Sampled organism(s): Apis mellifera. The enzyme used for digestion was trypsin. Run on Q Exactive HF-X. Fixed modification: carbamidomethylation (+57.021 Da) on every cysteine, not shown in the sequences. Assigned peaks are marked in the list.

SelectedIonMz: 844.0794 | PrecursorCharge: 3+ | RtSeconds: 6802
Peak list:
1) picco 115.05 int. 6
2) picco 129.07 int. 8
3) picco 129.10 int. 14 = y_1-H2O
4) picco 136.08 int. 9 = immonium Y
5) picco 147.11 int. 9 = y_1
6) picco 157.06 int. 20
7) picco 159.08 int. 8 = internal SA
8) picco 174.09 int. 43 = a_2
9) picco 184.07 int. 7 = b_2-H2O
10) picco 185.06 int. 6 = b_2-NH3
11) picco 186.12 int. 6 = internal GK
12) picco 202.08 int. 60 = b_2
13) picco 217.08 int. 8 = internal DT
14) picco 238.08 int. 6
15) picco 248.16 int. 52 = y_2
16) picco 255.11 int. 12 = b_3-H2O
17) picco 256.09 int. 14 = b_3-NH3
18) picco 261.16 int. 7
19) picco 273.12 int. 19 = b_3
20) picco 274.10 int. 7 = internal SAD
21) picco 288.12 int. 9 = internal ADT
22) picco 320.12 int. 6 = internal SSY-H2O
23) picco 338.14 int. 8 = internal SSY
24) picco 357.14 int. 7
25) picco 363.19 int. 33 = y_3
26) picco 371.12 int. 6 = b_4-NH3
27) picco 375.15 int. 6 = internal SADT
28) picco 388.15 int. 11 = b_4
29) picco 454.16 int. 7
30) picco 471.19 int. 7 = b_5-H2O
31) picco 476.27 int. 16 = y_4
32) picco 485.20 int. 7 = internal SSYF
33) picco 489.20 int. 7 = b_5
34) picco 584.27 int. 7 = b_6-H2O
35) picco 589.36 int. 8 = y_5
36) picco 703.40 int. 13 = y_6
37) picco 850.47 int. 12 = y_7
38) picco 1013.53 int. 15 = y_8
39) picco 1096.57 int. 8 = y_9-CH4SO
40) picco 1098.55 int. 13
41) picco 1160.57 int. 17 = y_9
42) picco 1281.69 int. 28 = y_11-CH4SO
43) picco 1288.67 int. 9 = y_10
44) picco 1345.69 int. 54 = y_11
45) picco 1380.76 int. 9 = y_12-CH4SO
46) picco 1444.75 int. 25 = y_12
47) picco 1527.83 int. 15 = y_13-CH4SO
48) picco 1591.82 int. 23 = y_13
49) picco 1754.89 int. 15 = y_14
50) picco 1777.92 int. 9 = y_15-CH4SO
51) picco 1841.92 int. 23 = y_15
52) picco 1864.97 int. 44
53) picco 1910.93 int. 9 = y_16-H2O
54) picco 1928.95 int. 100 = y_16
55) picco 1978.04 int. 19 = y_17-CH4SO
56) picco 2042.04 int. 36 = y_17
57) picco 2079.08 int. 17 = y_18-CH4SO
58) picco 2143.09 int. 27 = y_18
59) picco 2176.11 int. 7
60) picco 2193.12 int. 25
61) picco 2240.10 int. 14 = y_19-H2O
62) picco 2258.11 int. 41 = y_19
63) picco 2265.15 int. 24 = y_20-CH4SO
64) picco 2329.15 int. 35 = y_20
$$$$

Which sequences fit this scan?
NSADTISSYFVGKM(ox)YFNLIDTK
Confidence: confident
Not ruled out: none close

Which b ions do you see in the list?
b2, b3, b4 and b5.

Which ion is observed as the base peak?
For m/z 1928.95, the assignment is y_16: the last 16 residues (SSYFVGKMYFNLIDTK), charge 1+.

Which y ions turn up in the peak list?
y1, y2, y3, y4, y5, y6, y7, y8, y9, y10, y11, y12, y13, y14, y15, y16, y17, y18, y19 and y20.

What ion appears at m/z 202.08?
The ion observed at m/z 202.08 is b_2. It represents the first 2 residues (NS), charge 1+.